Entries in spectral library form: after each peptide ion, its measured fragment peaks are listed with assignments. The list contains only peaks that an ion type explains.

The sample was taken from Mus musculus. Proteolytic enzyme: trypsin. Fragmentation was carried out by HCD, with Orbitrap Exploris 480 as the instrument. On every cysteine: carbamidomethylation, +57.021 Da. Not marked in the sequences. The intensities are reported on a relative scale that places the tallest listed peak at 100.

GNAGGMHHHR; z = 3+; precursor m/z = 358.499
110.0712 100 immonium H
155.0454 33 b2-NH3
172.0712 29 b2
175.1185 78 y1
226.0819 13 b3-NH3
275.1239 15 int HH
293.6520 33 y4++
312.1782 52 y2
387.6808 31 y6++
416.1923 38 y7++
449.2376 92 y3
586.2929 31 y4
Match confidence: 99%

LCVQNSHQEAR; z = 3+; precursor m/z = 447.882
110.0712 50 immonium H
133.0428 34 immonium C(cam)
158.0919 19 y1-NH3
175.1187 100 y1
246.1572 56 y2
274.1212 29 b2
375.1992 25 y3
421.1979 28 y7++
476.2235 41 y8-H2O++
476.7167 70 y8-NH3++
485.2330 19 y8++
503.2576 52 y4
526.2501 86 y9-NH3++
534.7637 31 y9++
614.7747 18 y10++
640.3143 39 y5
727.3477 47 y6
841.3890 94 y7
952.4243 28 y8-NH3
969.4466 51 y8
Match confidence: 99%

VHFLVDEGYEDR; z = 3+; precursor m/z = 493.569
110.0708 50 immonium H
112.0867 11 immonium R-NH3
120.0806 88 immonium F
129.1144 12 immonium R
136.0757 92 immonium Y
158.0926 16 y1-NH3
175.1187 100 y1
237.1343 53 b2
290.1447 38 y2
384.2033 82 b3
401.1755 12 y3-H2O
419.1858 61 y3
497.2891 39 b4
582.2469 34 y4
596.3536 22 b5
639.2717 58 y5
711.3820 19 b6
750.3092 13 y6-H2O
768.3207 11 y6
Match confidence: 99%